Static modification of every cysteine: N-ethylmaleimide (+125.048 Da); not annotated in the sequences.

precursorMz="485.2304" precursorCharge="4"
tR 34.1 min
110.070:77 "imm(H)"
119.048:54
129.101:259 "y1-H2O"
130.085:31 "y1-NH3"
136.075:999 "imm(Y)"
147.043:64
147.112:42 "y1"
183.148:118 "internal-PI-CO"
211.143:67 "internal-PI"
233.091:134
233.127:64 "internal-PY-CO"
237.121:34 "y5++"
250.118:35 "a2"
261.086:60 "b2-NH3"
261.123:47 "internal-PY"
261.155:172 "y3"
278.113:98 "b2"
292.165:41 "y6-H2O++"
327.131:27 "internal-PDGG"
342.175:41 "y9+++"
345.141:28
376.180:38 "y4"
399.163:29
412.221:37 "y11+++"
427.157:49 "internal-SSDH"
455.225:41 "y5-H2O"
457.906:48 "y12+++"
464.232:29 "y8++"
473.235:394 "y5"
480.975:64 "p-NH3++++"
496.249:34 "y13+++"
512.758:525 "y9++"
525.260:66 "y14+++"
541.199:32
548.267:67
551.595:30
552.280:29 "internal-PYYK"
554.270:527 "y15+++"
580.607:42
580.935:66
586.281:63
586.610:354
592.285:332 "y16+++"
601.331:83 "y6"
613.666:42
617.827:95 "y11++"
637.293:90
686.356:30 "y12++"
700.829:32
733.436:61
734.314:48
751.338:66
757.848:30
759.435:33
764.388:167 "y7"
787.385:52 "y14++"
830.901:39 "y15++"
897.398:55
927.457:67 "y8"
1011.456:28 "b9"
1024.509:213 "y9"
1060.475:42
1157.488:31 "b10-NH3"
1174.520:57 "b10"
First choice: YNSSDHPIPYYKPDGGK (99%)
Modifications: none
Elemental formula: C88H124N22O28
Explained intensity: 78%
Backbone bonds with an ion: 14 of 16
Measured neutral mass: 1936.892 Da
Order not shown by the fragments: P7-I8

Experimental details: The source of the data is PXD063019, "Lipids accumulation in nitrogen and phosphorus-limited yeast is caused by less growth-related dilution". Organisms in this study: Yarrowia lipolytica and Rhodotorula toruloides. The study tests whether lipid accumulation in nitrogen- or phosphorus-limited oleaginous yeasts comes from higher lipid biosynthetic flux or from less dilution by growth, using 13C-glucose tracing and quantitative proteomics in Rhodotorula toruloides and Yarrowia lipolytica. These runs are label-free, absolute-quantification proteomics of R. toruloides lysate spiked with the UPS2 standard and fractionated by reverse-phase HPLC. Recorded for this sample: strain: IFO0880; material: cells; method: label-free data-dependent acquisition, Orbitrap Fusion Lumos. The protease used was trypsin. Fragmented by HCD.